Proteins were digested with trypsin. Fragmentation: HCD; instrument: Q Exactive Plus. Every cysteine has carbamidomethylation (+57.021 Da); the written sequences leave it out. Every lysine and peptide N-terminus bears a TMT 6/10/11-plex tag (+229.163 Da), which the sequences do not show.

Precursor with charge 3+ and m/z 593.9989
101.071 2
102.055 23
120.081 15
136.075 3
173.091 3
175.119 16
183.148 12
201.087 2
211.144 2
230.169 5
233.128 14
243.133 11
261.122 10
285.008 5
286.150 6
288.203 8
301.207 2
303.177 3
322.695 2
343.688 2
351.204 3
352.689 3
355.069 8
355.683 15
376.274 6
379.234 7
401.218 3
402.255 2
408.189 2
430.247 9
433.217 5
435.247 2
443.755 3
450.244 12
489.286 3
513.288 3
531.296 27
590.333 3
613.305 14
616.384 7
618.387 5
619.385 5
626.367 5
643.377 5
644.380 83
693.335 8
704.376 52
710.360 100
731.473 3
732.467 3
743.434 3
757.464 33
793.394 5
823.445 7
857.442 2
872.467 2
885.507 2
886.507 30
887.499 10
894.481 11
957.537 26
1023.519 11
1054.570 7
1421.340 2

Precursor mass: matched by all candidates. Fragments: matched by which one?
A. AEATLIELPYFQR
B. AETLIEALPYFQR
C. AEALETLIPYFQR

Answer B: AETLIEALPYFQR. Matched b and y ions stand at 10 for A, 16 for B and 10 for C.

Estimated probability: 99%
Explained peaks: y1 +R 175.119; y2 +Q 303.177; y3 +F 450.244; y4 +Y 613.305; y5 +P 710.360; y5^2+ 355.683; y6 +L 823.445; y7 +A 894.481; y8 +E 1023.519; b1 +A 301.207; b2 +E 430.247; b3 +T 531.296; b4 +L 644.380; b5 +I 757.464; b6 +E 886.507; b7 +A 957.537; y2-17 286.150; y3-17 433.217; y5-17 693.335; b3-18 513.288; b4-18 626.367; a2 402.255; a4 616.384; EA-28 internal 173.091; LP-28 internal 183.148; EA internal 201.087; LP internal 211.144; PY-28 internal 233.128; IE internal 243.133; PY internal 261.122; PYF internal 408.189; imm. Q 101.071; imm. E 102.055; imm. F 120.081; imm. Y 136.075; cleaved tag 230.169